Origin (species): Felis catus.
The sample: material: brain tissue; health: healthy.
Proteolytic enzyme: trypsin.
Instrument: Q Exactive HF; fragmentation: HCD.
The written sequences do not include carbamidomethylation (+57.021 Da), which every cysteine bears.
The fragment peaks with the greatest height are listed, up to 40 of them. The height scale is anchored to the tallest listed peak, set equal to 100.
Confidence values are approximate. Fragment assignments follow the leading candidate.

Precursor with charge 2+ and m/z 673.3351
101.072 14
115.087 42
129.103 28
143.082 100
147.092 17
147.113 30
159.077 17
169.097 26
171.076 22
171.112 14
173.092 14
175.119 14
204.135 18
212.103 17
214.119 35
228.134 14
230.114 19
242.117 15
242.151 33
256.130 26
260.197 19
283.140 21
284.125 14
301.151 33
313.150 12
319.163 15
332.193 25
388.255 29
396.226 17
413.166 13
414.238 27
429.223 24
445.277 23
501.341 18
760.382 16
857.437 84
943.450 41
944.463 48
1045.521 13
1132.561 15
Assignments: 147.113 -> y1 +K, 332.193 -> y3 +GQ, 445.277 -> y4 +L, 760.382 -> y7 +GEE, 857.437 -> y8 +P, 429.223 -> y8^2, 944.463 -> y9 +S, 1045.521 -> y10 +T, 143.082 -> b2 +AA, 214.119 -> b3 +A, 301.151 -> b4 +S, 129.103 -> y1-18, 283.140 -> b4-18, 115.087 -> a2, 159.077 -> int AS, 171.112 -> int LG, 212.103 -> int AAS-18, 230.114 -> int AAS, 284.125 -> int PGE, 413.166 -> int PGEE, 101.072 -> immonium Q
Ranking: {"AAASTSPGEELGQK": "confident"}
Elemental formula: C55H92N16O23 | Error: +2.6 ppm | Cleavages seen: 9 of 13 | Source protein: Jupiter microtubule associated homolog 2 (JPT2, A0ABI7WC84) | Taxon: Felis catus